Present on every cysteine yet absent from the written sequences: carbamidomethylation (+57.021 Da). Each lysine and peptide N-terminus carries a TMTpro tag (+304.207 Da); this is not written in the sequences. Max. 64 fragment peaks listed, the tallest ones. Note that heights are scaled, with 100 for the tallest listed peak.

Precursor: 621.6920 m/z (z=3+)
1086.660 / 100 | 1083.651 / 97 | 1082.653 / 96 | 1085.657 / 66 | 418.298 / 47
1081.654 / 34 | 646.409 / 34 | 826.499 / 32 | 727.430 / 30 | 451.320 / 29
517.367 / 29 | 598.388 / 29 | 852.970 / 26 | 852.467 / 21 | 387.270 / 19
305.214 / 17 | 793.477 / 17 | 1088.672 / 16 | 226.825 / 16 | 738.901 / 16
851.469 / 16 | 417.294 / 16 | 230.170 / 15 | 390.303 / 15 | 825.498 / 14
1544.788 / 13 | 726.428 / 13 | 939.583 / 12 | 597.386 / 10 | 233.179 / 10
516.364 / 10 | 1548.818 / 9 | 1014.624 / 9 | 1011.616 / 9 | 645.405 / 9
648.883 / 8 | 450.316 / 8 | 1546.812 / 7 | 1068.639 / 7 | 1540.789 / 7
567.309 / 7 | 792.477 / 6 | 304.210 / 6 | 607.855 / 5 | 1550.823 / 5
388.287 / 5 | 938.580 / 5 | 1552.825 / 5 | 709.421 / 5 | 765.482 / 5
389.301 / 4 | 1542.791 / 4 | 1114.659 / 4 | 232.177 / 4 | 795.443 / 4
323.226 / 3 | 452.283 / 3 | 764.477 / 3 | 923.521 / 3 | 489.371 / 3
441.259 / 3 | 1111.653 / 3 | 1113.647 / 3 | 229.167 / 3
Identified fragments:
* 387.270 = y3 +LVR
* 648.883 = y8^2+
* 452.283 = b1 +F
* 567.309 = b2 +D
* 607.855 = b5^2+ +NTK
* 738.901 = b7^2+ +FD
* 795.443 = b8^2+ +L
* 305.214 = whole tag
ID: FDNTKFDLVR
Match confidence: fairly confident
Next best: nothing close
Modifications: only the fixed ones
Elemental formula: C73[13C]14H137N17[15N]4O23
Calculated monoisotopic mass: 1862.0547 Da
Matched intensity: 7%
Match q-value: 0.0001
Protein: Flagellar motor protein MotB (motB, Q6MIX5)
Protein positions: 50-59

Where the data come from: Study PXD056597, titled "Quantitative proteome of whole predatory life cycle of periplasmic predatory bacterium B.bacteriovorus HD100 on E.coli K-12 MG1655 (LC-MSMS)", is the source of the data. The specimen is from Bdellovibrio bacteriovorus HD100. The proteins underwent trypsin digestion. The instrument was Orbitrap Fusion Lumos.